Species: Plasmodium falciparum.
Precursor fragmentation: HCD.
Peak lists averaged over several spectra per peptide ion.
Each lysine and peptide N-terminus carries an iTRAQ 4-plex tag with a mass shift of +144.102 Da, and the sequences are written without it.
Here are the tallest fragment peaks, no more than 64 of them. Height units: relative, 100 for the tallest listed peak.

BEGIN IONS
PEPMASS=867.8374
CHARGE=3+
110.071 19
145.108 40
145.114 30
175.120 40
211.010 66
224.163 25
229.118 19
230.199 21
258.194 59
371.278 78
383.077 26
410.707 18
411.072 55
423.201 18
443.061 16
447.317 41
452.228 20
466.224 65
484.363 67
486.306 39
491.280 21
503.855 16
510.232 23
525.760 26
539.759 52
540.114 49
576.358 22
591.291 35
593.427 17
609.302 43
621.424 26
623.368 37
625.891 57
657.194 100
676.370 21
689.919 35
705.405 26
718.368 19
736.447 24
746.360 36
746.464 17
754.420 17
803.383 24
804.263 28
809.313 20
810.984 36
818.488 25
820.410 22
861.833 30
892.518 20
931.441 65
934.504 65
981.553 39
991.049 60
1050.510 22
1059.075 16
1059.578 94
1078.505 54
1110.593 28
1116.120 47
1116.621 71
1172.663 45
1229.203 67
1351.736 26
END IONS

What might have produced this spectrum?
IILHLKEDQLEYLEEKR (prob. 99%)

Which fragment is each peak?
110.071  imm(H)
145.108  cleaved tag
175.120  y1
224.163  y2²⁺
230.199  a1
258.194  b1
371.278  b2
447.317  y2
484.363  b3
491.280  y6²⁺
503.855  b6²⁺
576.358  y3
593.427  a4
621.424  b4
625.891  b8²⁺
676.370  y9²⁺
689.919  b9²⁺
705.405  y4
746.464  b10²⁺
810.984  b11²⁺
818.488  y5
861.833  precursor-H2O³⁺
892.518  b12²⁺
934.504  y12²⁺
981.553  y6
991.049  y13²⁺
1059.578  y14²⁺
1110.593  y7
1116.120  y15²⁺
1116.621  y15²⁺ iso1
1172.663  y16²⁺
1351.736  y9